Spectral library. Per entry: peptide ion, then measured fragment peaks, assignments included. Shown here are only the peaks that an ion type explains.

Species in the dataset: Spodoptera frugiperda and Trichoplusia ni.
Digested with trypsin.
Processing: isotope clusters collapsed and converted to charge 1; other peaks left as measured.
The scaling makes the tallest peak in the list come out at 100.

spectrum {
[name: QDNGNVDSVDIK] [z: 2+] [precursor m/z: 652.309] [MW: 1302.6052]
|| m/z || RelativeIntensity || Annotation ||
|| 129.102 || 83 || y1-18 ||
|| 130.086 || 53 || y1-17 ||
|| 147.113 || 100 || y1 ||
|| 226.082 || 20 || b2-18 ||
|| 227.066 || 25 || b2-17 ||
|| 242.186 || 11 || y2-18 ||
|| 244.093 || 19 || b2 ||
|| 260.197 || 98 || y2 ||
|| 302.135 || 23 || internal VDS ||
|| 341.109 || 24 || b3-17 ||
|| 375.224 || 39 || y3 ||
|| 398.130 || 20 || b4-17 ||
|| 417.160 || 26 || internal DSVD ||
|| 561.325 || 35 || y5 ||
|| 611.238 || 11 || b6-17 ||
|| 676.351 || 47 || y6 ||
|| 725.283 || 13 || b7-18 ||
|| 775.419 || 24 || y7 ||
|| 946.480 || 11 || y9 ||
|| 1026.411 || 34 || b10-18 ||
}
Conf.: 99%

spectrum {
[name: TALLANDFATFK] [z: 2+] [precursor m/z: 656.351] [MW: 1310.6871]
|| m/z || RelativeIntensity || Annotation ||
|| 120.081 || 87 || Imm-F ||
|| 129.102 || 21 || y1-18 ||
|| 130.086 || 8 || y1-17 ||
|| 145.097 || 49 || a2 ||
|| 147.113 || 18 || y1 ||
|| 157.134 || 7 || internal AL-28 ||
|| 173.092 || 100 || b2 ||
|| 185.128 || 9 || internal AL ||
|| 199.180 || 25 || internal LL-28 ||
|| 227.175 || 14 || internal LL ||
|| 268.165 || 7 || b3-18 ||
|| 286.176 || 53 || b3 ||
|| 294.181 || 13 || y2 ||
|| 301.112 || 6 || internal AND ||
|| 395.229 || 21 || y3 ||
|| 466.268 || 12 || y4 ||
|| 613.334 || 18 || y5 ||
|| 728.355 || 9 || y6 ||
|| 842.404 || 28 || y7 ||
|| 913.441 || 64 || y8 ||
|| 1026.525 || 35 || y9 ||
|| 1139.609 || 10 || y10 ||
}
Conf.: 99%

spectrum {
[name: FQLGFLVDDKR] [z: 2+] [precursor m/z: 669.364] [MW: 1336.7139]
|| m/z || RelativeIntensity || Annotation ||
|| 120.081 || 100 || Imm-F ||
|| 143.118 || 7 || internal LG-28 ||
|| 158.092 || 5 || y1-17 ||
|| 171.113 || 4 || internal LG ||
|| 175.119 || 32 || y1 ||
|| 233.164 || 6 || internal FL-28 ||
|| 242.150 || 3 || internal QL ||
|| 259.108 || 12 || b2-17 ||
|| 261.159 || 4 || internal FL ||
|| 276.135 || 36 || b2 ||
|| 303.214 || 42 || y2 ||
|| 318.181 || 6 || internal LGF ||
|| 418.242 || 8 || y3 ||
|| 533.266 || 5 || y4 ||
|| 632.338 || 10 || y5 ||
|| 745.426 || 9 || y6 ||
|| 892.485 || 4 || y7 ||
|| 949.510 || 32 || y8 ||
|| 1062.595 || 29 || y9 ||
}
Conf.: 99%